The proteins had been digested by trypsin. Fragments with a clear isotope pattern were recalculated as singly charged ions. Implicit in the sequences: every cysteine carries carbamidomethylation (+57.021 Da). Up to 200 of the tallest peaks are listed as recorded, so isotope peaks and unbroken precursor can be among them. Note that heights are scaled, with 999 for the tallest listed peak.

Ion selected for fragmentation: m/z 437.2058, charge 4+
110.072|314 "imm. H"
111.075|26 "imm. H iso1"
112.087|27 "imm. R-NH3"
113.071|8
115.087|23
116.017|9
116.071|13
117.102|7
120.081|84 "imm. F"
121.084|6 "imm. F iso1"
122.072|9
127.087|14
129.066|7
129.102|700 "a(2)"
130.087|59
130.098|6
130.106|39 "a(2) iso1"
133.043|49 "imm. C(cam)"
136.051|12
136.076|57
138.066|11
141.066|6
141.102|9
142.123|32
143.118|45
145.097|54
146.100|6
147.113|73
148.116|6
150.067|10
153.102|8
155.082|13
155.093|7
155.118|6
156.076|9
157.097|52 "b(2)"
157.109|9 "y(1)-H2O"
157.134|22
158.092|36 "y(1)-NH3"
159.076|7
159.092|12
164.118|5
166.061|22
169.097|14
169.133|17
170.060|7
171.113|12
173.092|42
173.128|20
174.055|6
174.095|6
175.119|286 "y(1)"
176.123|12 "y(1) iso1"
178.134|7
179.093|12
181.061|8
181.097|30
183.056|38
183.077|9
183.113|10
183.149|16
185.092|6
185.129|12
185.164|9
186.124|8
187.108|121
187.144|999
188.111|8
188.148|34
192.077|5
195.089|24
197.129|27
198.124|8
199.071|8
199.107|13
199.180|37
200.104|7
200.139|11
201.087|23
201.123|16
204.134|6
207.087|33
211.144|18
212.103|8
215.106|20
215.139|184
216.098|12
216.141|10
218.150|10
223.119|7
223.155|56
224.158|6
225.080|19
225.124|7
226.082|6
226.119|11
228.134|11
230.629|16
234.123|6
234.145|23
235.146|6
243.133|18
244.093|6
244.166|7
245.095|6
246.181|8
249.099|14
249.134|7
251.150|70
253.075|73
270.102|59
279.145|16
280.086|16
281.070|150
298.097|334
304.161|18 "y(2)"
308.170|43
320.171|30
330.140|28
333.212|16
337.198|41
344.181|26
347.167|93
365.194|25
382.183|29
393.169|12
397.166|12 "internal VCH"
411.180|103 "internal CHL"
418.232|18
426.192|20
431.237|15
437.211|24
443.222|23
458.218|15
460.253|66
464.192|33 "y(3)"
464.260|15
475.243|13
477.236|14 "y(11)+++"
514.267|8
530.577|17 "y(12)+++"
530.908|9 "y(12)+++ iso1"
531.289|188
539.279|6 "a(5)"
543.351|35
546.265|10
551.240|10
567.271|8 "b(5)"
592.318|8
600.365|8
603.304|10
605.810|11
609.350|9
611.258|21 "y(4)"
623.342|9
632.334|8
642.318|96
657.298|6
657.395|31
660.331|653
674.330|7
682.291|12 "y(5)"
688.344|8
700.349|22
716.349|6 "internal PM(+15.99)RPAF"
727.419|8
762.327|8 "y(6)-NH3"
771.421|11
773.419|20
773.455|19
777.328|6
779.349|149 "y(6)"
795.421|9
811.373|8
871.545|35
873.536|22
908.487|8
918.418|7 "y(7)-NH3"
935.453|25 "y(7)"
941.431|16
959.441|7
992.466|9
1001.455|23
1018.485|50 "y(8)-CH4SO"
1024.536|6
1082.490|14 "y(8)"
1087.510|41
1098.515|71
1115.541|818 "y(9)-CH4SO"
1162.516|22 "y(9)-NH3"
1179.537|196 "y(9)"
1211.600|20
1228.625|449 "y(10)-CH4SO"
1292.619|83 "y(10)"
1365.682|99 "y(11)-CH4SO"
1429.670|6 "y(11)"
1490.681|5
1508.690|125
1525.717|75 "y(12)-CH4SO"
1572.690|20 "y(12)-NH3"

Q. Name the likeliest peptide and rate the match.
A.
1) GVCHLPM(+15.99)RPAFCER, 0.99

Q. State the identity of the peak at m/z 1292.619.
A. m/z 1292.619 is assigned as y(10), that is, the last 10 residues (LPMRPAFCER), charge 1+.